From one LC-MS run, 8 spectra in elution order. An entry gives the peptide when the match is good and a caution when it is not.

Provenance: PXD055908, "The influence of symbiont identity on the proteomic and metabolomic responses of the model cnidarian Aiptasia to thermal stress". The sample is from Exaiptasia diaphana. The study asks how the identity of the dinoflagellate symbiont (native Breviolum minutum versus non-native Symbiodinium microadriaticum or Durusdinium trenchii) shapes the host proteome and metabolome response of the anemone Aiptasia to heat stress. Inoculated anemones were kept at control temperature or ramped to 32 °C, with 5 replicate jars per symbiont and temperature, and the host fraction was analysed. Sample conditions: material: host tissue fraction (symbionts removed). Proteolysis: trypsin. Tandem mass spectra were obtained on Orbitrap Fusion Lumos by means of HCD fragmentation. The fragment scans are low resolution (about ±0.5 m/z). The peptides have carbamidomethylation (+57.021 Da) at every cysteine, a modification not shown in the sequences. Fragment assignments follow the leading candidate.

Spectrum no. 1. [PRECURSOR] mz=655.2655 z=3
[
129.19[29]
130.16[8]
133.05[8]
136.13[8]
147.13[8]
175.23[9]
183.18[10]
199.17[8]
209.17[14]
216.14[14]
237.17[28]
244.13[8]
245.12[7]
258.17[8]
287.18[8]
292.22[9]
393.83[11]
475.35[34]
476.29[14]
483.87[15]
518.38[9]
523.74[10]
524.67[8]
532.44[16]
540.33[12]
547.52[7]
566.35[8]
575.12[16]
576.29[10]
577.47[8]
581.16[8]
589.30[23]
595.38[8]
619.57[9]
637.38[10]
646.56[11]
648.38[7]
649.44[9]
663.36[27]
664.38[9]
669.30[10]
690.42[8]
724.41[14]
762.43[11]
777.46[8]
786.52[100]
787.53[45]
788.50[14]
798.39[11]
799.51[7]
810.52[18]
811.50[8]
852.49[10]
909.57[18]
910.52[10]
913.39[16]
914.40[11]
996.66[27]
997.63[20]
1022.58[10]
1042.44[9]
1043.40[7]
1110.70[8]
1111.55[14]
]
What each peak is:
y1+: 147.13
y4+: 475.35
y6+: 663.36
y7+: 762.43
y11++: 648.38
b4+: 540.33
b5+: 669.30
b6+: 798.39
b7+: 913.39
b8+: 1042.44
b15++: 909.57
y1-H2O+: 129.19
p-H2O+++: 649.44
y4+ isotope: 476.29
y6+ isotope: 664.38
b6+ isotope: 799.51
b7+ isotope: 914.40
b8+ isotope: 1043.40
Interpretation: HCEIEEDECVSTPCAK [firm, 99%]

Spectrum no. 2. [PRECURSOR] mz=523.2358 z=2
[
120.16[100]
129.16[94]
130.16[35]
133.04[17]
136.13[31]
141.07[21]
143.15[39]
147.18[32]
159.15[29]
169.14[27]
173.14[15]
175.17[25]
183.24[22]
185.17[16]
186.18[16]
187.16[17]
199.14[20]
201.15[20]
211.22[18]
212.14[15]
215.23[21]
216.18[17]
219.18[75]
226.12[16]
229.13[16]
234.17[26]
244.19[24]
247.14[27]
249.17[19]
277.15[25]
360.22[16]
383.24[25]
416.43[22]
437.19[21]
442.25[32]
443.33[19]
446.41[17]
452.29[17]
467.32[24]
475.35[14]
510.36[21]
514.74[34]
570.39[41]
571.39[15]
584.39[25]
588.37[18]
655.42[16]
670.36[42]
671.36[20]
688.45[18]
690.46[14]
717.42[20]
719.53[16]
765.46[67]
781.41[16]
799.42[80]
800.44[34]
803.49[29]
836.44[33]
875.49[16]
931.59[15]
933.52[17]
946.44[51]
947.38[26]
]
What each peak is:
y1+: 147.18
y2+: 234.17
y4+: 510.36
y5+: 670.36
y6+: 799.42
y7+: 946.44
b2+: 247.14
y1-H2O+: 129.16
y6-H2O+: 781.41
b2-H2O+: 229.13
a2+: 219.18
immonium F: 120.16
y5+ isotope: 671.36
y6+ isotope: 800.44
y7+ isotope: 947.38
Interpretation: VFECFESK [good, 95%]

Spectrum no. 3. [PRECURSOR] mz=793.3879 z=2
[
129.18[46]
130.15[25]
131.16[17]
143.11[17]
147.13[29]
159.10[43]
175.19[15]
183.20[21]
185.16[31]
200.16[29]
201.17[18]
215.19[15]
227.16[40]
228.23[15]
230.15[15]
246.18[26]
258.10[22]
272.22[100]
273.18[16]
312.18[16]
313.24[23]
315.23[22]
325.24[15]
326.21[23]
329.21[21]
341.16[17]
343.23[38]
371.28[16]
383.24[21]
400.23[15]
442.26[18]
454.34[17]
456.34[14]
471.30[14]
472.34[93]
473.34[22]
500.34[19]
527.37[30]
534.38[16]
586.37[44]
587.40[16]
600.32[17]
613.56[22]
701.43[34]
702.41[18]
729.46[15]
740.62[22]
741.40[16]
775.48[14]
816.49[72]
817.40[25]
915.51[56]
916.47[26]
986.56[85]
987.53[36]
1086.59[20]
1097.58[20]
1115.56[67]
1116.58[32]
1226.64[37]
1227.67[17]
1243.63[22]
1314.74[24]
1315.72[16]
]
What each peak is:
y1+: 147.13
y5+: 527.37
y10+: 1086.59
y11++: 600.32
b2+: 159.10
b5+: 500.34
b6+: 613.56
y1-H2O+: 129.18
y2-H2O+: 258.10
a5+: 472.34
Interpretation: TGNNLLESTEPGPEK [fair, 80%]; else none of these [speculative, 20%]

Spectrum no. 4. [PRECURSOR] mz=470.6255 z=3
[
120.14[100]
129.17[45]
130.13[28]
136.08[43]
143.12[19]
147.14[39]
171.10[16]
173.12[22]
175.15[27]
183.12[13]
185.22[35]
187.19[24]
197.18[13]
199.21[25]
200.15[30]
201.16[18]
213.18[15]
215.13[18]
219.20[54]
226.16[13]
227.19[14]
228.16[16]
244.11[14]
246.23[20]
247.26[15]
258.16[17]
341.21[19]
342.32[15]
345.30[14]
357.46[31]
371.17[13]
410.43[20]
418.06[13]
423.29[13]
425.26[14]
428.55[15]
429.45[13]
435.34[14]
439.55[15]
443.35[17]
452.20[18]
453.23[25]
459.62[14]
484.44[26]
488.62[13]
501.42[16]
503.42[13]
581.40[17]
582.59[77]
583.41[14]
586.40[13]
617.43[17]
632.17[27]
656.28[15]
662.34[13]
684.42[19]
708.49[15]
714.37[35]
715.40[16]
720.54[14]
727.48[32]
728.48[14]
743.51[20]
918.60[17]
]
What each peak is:
y1+: 147.14
y2+: 246.23
y3+: 345.30
y5+: 501.42
y11++: 582.59
y12++: 632.17
b6+: 684.42
y1-H2O+: 129.17
y2-H2O+: 228.16
a2+: 219.20
immonium F: 120.14
Interpretation: FVLRPAPQGVVVK [fair, 70%]; else none of these [speculative, 30%]

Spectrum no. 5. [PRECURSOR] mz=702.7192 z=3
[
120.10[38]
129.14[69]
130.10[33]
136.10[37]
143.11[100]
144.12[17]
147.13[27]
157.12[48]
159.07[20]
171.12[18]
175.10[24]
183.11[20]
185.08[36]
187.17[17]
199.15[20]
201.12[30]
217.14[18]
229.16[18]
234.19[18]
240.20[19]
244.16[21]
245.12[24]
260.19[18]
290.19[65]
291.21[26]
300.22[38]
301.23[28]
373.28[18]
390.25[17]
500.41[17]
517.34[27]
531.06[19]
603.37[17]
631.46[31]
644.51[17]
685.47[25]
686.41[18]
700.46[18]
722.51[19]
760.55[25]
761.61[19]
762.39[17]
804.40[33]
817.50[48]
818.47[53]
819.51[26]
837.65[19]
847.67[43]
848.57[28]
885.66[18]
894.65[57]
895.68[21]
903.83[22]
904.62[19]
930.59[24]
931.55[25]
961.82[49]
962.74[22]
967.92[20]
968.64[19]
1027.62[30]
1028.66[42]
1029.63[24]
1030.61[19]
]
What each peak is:
y1+: 147.13
y2+: 260.19
y3+: 373.28
y13++: 722.51
y14++: 804.40
y15++: 847.67
y16+++: 603.37
y17++: 961.82
b2+: 185.08
b3+: 300.22
b5+: 500.41
y1-H2O+: 129.14
y6-H2O+: 644.51
a2+: 157.12
immonium Y: 136.10
Interpretation: ALDLSYGTRQPELSTTIIK [firm, 98%]

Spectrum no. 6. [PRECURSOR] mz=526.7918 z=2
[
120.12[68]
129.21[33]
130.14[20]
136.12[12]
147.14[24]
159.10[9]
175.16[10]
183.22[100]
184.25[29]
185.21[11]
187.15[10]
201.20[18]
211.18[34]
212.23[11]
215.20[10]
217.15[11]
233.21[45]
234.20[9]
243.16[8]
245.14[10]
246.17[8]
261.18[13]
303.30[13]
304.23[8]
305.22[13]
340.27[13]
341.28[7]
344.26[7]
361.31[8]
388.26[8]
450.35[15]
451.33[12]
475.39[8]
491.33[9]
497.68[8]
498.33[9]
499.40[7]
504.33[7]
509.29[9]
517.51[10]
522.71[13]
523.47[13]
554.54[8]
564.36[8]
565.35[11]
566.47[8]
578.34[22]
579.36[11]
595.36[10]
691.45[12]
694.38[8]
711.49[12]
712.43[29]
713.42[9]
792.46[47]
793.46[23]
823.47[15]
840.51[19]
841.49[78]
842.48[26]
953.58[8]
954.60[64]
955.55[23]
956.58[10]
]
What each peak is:
y1+: 147.14
y3+: 305.22
y4+: 491.33
y5+: 578.34
y6+: 691.45
y7+: 792.46
b2+: 261.18
b4+: 475.39
y1-H2O+: 129.21
y2-NH3+: 187.15
b2-H2O+: 243.16
b3-H2O+: 344.26
a2+: 233.21
immonium W: 159.10
y5+ isotope: 579.36
y7+ isotope: 793.46
Interpretation: FLTLSWTGK [good, 95%]

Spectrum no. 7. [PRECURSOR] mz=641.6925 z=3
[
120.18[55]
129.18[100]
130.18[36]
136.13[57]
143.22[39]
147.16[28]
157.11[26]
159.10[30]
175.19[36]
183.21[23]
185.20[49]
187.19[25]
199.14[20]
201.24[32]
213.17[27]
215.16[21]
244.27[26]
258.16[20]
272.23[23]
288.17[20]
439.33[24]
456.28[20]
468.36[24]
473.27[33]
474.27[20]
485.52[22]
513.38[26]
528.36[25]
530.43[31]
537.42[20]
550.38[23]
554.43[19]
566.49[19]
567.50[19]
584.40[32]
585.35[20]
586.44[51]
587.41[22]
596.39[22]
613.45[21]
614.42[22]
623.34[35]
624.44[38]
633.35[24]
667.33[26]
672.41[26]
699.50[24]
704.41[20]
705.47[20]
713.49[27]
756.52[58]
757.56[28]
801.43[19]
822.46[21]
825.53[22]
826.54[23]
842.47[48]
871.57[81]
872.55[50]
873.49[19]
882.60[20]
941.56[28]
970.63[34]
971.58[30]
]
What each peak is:
y1+: 175.19
y2+: 288.17
y4+: 473.27
y5+: 586.44
y6+: 699.50
y7+: 756.52
y8+: 871.57
y9+: 970.63
b2+: 213.17
b4-NH3+: 439.33
b9-H2O++: 468.36
a2+: 185.20
b4+ or y4-NH3+: 456.28
b5+ or b11++: 584.40
y5+ isotope: 587.41
y7+ isotope: 757.56
y8+ isotope: 872.55
Interpretation: VLKDQPNGTVDGLLNALR [firm, 99%]

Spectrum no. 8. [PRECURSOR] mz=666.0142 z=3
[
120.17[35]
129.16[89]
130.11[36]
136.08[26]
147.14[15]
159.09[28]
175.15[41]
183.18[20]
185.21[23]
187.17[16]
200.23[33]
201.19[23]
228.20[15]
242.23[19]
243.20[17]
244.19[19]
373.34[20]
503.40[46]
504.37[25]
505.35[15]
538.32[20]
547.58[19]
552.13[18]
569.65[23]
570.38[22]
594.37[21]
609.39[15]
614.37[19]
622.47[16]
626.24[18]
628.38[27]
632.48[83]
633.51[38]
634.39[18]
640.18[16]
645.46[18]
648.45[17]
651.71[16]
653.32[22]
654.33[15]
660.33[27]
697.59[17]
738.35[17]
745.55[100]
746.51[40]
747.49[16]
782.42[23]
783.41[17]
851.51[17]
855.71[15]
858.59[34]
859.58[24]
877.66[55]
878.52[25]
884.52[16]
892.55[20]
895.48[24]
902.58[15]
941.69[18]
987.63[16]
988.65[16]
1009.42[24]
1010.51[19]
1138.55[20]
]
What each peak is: no assignments
Interpretation: no reliable match